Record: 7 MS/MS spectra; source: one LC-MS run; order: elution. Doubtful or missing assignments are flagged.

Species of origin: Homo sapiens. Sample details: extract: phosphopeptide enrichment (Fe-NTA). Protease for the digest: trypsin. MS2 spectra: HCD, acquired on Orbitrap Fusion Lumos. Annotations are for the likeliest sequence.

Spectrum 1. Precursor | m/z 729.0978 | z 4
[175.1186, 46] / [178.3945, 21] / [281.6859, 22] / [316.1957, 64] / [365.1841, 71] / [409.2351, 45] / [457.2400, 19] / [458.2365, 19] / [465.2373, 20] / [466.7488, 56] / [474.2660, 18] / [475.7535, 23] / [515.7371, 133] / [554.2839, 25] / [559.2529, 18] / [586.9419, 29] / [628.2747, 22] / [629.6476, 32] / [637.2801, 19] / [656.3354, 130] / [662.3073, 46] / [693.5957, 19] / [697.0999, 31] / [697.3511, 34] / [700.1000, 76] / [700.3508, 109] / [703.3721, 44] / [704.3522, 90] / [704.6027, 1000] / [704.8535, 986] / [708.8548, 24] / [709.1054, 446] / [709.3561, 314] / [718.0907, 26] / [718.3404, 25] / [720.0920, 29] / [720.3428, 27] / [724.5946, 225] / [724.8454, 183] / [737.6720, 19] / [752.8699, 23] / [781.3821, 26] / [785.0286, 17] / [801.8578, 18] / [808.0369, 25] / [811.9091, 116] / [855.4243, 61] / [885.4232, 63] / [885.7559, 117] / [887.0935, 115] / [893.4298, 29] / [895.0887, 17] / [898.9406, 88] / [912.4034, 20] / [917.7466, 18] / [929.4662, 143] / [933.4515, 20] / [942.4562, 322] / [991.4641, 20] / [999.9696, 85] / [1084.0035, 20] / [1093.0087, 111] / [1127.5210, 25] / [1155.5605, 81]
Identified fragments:
y1 +R	175.12
y4 +PTT	474.27
y7 +AAS	703.37
y9 +PE	929.47
y9(2+)	465.24
y11 +PE	1155.56
y12(2+) +R	656.34
y15(2+) +PVD	811.91
y16(2+) +S	855.42
y17(2+) +S	898.94
y18(2+) +S	942.46
y19(2+) +D	999.97
y20(2+) +W	1093.01
b2(2+) +[TMTpro]-TR	281.69
b3(2+) +S[Phospho]	365.18
b5(2+) +WD	515.74
b6(2+) +S	559.25
b11(2+)	801.86
b12(3+) +R	586.94
b14(3+) +PE	662.31
b16(3+) +PE	737.67
b18(3+) +AA	785.03
y4-NH3	457.24
y18-H2O(2+)	933.45
y19-NH3(2+)	991.46
y20-H2O(2+)	1084.00
y21-H3PO4(2+)	1127.52
b3-H3PO4(2+)	316.20
b4-H3PO4(2+)	409.24
b5-H3PO4(2+)	466.75
b8-H2O(2+)	637.28
b11-H3PO4(2+)	752.87
precursor-H3PO4(4+)	704.60
precursor-H2O(4+)	724.59
precursor-NH3(4+)	724.85
precursor-H3PO4(4+) isotope	704.85
Assignment: [TMTpro]-TRS[Phospho]WDSSSPVDRPEPEAASPTTR (90%) / [TMTpro]-T[Phospho]RSWDSSSPVDRPEPEAASPTTR (10%)

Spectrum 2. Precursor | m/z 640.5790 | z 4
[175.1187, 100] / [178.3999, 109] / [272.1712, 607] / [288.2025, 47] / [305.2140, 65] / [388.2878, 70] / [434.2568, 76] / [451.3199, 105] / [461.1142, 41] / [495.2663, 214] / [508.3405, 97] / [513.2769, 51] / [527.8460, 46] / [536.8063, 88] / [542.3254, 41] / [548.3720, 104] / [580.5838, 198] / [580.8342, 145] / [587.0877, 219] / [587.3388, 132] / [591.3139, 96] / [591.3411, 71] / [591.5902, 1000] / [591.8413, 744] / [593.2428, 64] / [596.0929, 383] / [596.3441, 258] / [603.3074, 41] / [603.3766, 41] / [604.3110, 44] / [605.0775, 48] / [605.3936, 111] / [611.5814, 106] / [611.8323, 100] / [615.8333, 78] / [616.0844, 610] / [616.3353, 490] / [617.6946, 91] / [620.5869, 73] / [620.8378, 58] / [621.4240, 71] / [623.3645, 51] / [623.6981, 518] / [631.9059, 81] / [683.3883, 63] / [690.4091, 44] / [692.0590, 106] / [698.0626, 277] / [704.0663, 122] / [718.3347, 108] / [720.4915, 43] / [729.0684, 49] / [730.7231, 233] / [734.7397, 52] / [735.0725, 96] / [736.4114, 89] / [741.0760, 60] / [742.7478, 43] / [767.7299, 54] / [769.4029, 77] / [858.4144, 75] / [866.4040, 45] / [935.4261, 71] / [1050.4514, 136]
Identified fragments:
y1 +R	175.12
y2 +P	272.17
y5 +PGS[Phospho]	593.24
b4	603.38
b5 +S	690.41
b8(2+) +PER	536.81
y5-H3PO4	495.27
precursor-H3PO4(4+)	616.08
cleaved tag	305.21
precursor-H3PO4(4+) isotope	616.34
Assignment: [TMTpro]-AGLGSPERPPK[TMTpro]TS[Phospho]PGS[Phospho]PR (80%) / [TMTpro]-AGLGSPERPPK[TMTpro]T[Phospho]SPGS[Phospho]PR (5%) / something unlisted (15%)

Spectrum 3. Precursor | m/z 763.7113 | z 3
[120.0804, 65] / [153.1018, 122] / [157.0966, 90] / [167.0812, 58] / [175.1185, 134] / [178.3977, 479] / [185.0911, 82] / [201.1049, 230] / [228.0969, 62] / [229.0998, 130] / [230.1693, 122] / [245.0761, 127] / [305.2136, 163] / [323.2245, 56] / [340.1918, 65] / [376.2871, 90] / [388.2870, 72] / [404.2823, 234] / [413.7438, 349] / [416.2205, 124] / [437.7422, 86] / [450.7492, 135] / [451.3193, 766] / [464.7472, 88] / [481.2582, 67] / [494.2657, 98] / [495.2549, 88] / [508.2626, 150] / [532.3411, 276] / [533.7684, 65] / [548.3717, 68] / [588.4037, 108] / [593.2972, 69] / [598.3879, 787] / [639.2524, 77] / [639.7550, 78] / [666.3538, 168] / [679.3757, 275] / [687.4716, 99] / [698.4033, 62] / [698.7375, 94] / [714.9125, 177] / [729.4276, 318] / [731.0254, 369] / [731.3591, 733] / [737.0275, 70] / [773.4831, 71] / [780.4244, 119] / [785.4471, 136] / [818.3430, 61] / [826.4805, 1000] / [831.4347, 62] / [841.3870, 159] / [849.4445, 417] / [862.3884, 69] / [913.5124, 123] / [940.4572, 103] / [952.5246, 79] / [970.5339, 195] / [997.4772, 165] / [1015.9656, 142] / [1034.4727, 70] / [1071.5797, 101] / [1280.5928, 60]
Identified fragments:
y1 +K[TMTpro]	451.32
y2 +F	598.39
y3 +M	729.43
y4 +P	826.48
y4(2+)	413.74
y5 +S	913.51
y6 +G	970.53
y7 +T	1071.58
b1 +[TMTpro]-V	404.28
b2 +Q	532.34
b3 +M[Oxidation]	679.38
b4 +T	780.42
y6-H2O	952.52
b5-H3PO4	849.44
a1	376.29
int(PS-CO)	157.10
int(PS-H2O)	167.08
int(PS)	185.09
int(PM-CO)	201.10
int(PM)	229.10
immonium F	120.08
cleaved tag	305.21
Assignment: [TMTpro]-VQM[Oxidation]TS[Phospho]PSSTGSPMFK[TMTpro] (90%)

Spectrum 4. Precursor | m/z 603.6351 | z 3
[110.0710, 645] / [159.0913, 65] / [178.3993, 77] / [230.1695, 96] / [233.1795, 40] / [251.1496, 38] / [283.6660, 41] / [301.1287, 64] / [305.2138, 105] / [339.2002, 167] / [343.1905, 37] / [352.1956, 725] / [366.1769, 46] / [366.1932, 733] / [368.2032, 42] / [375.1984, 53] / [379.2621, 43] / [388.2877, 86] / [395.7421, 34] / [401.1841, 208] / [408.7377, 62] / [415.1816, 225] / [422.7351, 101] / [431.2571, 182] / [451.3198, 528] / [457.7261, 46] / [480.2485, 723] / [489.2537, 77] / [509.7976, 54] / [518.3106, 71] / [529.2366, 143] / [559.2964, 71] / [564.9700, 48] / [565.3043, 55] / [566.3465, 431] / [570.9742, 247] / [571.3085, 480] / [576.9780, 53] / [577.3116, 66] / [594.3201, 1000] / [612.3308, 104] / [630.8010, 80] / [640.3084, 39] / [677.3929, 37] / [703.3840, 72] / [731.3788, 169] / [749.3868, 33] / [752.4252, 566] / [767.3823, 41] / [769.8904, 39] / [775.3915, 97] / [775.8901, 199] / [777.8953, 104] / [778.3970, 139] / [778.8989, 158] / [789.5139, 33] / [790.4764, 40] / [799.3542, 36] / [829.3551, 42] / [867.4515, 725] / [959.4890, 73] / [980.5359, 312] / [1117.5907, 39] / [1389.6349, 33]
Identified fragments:
y1 +K[TMTpro]	451.32
y2 +D	566.35
y3 +W	752.43
y4 +D	867.45
y5 +L	980.54
y6 +H	1117.59
y6(2+)	559.30
b2 +[TMTpro]-GS[Phospho]	529.24
b4 +YH	829.36
b4(2+)	415.18
y3-NH3(2+)	368.20
b2-H3PO4	431.26
b3-H3PO4	594.32
b4-H3PO4	731.38
b4-H3PO4(2+)	366.19
b5-H3PO4(2+)	422.74
b6-H3PO4	959.49
b6-H3PO4(2+)	480.25
b8-H3PO4(2+)	630.80
precursor-H3PO4(3+)	570.97
int(HL)	251.15
int(YH)	301.13
int(HLD)	366.18
immonium H	110.07
immonium W	159.09
cleaved tag	305.21
precursor-H3PO4(3+) isotope	571.31
Assignment: [TMTpro]-GS[Phospho]YHLDWDK[TMTpro] (99%)

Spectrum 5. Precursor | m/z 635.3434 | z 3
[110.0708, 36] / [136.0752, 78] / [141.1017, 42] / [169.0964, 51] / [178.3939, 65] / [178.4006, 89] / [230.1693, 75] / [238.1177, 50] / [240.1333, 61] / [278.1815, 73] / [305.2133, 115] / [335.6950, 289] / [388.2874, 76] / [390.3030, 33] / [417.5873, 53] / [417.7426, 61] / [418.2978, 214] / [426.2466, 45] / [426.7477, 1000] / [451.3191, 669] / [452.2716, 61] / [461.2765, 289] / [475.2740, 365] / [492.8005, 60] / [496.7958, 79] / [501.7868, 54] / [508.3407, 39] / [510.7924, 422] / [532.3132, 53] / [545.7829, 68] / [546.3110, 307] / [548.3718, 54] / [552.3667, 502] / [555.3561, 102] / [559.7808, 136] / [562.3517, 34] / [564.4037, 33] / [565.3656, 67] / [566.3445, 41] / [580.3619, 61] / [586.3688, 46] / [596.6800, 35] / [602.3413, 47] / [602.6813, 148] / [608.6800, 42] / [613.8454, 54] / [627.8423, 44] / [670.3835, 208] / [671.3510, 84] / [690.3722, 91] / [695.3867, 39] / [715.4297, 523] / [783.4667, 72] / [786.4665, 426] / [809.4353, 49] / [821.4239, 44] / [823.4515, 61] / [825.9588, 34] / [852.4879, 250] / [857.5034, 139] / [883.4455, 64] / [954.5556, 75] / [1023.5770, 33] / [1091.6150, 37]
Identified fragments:
y1 +K[TMTpro]	451.32
y2 +T	552.37
y3 +Y	715.43
y4 +A	786.47
y5 +A	857.50
y6 +P	954.56
b1 +[TMTpro]-L	418.30
b2 +H	555.36
b2(2+)	278.18
b3 +D	670.38
b3(2+)	335.70
b4 +L	783.47
b7(2+) +S[Phospho]PA	559.78
y7-H3PO4	1023.58
b5-H3PO4	852.49
b5-H3PO4(2+)	426.75
b6-H3PO4(2+)	475.27
b7-H3PO4(2+)	510.79
b8-H3PO4	1091.62
b8-H3PO4(2+)	546.31
b9-H3PO4(2+)	627.84
a1	390.30
precursor-H3PO4(3+)	602.68
int(PA-CO)	141.10
int(PA)	169.10
int(PAA)	240.13
immonium H	110.07
immonium Y	136.08
cleaved tag	305.21
Assignment: [TMTpro]-LHDLS[Phospho]PAAYTK[TMTpro] (99%)

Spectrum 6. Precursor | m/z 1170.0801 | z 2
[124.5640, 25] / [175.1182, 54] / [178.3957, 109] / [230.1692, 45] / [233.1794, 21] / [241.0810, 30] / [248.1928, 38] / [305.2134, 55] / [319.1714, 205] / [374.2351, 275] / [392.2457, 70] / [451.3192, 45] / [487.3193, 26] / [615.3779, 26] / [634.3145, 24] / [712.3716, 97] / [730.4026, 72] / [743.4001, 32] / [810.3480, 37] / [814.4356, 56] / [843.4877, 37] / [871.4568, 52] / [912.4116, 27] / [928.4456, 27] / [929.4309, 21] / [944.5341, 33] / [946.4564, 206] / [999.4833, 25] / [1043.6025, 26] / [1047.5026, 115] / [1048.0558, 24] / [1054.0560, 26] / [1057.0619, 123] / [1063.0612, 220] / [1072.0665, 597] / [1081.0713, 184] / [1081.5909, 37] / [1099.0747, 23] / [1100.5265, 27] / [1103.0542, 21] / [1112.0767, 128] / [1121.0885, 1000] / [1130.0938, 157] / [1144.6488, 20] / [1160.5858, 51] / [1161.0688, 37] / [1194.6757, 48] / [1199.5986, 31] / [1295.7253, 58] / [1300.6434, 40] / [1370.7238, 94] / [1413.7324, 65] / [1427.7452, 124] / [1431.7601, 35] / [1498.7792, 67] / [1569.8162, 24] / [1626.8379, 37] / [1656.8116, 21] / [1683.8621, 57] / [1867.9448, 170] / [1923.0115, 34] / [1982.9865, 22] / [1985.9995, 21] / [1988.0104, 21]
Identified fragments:
y1 +R	175.12
y3 +GS	319.17
y6 +SLD	634.31
y9 +PSQ	946.46
y10 +T	1047.50
y11 +L	1160.59
y13 +PL	1370.72
y14 +G	1427.75
y15 +A	1498.78
y16 +A	1569.82
y17 +G	1626.84
y18 +G	1683.86
y20 +PS	1867.94
b7	912.41
y9-H2O	928.45
y9-NH3	929.43
b6-H3PO4	743.40
b7-H3PO4	814.44
b8-H3PO4	871.46
b10-H3PO4	1081.59
b11-H3PO4	1194.68
b12-H3PO4	1295.73
b18-H3PO4	1923.01
precursor-H3PO4(2+)	1121.09
precursor-H2O(2+)	1161.07
cleaved tag	305.21
Assignment: [TMTpro]-S[Phospho]PSGGAAGPLLTPSQSLDGSR (98%)

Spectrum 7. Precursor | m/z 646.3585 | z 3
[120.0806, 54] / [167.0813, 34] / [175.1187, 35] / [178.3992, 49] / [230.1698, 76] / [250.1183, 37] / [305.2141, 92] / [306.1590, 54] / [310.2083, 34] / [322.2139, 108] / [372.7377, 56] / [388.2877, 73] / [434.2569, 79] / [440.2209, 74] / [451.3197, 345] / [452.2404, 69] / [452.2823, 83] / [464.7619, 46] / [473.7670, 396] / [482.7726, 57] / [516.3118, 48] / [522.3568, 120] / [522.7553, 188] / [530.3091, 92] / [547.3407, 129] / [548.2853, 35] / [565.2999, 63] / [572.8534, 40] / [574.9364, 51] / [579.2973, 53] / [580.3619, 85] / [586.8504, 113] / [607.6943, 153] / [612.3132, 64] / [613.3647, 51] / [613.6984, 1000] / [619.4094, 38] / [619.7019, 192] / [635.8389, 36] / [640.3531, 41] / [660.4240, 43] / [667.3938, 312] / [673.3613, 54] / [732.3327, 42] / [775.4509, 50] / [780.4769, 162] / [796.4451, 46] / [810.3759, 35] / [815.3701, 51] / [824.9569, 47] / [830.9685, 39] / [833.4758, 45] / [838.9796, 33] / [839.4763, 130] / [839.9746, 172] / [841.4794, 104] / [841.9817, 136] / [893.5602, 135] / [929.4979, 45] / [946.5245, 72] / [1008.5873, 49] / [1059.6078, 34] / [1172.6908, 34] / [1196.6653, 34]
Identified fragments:
y1 +K[TMTpro]	451.32
y2 +E	580.36
y3 +S	667.39
y4 +L	780.48
y5 +I	893.56
y6 +D	1008.59
y8 +TS	1196.67
b6(2+)	522.76
b7(2+) +I	579.30
b8(2+) +L	635.84
b3-H3PO4(2+)	322.21
b4-H3PO4(2+)	372.74
b6-H3PO4	946.52
b6-H3PO4(2+)	473.77
b7-H3PO4	1059.61
b7-H3PO4(2+)	530.31
b8-H3PO4	1172.69
b8-H3PO4(2+)	586.85
precursor-H3PO4(3+)	613.70
precursor-H2O(3+)	640.35
cleaved tag	305.21
Assignment: [TMTpro]-RIS[Phospho]TSDILSEK[TMTpro] (98%)